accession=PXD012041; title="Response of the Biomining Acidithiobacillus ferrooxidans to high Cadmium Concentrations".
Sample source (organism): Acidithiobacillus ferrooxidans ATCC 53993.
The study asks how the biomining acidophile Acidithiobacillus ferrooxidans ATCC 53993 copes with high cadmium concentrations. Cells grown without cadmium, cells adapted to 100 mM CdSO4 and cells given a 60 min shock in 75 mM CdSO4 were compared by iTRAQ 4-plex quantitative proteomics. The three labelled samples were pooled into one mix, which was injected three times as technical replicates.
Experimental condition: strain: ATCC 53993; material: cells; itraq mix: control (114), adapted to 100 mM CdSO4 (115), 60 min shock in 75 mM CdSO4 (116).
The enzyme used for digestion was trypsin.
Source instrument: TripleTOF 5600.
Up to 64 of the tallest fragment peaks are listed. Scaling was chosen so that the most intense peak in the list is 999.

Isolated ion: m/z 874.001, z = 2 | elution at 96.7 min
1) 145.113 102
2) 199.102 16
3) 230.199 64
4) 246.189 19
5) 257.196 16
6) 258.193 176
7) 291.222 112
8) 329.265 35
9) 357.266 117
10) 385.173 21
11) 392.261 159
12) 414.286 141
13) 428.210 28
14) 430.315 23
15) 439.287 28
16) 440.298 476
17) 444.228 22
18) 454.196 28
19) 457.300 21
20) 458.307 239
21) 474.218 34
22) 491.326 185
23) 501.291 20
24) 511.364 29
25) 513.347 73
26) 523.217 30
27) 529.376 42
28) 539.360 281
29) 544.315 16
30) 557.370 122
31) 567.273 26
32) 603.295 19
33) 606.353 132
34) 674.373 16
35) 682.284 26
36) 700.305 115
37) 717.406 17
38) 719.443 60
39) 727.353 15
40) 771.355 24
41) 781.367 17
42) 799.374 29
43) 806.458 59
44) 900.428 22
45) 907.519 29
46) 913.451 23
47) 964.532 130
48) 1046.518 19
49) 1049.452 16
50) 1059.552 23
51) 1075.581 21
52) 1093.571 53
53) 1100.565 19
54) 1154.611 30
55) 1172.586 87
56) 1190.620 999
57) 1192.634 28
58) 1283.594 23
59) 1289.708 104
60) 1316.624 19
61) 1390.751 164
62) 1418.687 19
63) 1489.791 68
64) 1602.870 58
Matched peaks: 230.199 a1, 258.193 b1, 329.265 a2, 357.266 b2, 385.173 int(PEGT), 392.261 y2, 430.315 a3, 440.298 b3-H2O, 458.307 b3, 491.326 y3, 539.360 b4-H2O, 557.370 b4, 606.353 y4, 719.443 y5, 907.519 y7, 964.532 y8, 1075.581 y9-H2O, 1093.571 y9, 1190.620 y10, 1289.708 y11, 1390.751 y12
Best match: [+144.1021]-LVTVPEGTSLDVTK[+144.1021] (prob. 99%)
Formula: C72[13C]6H135N17[15N]2O25 | Bonds covered: 11 of 13 | Species: Acidithiobacillus ferrooxidans | Residues the ladder does not order: T8-S9, T13-K14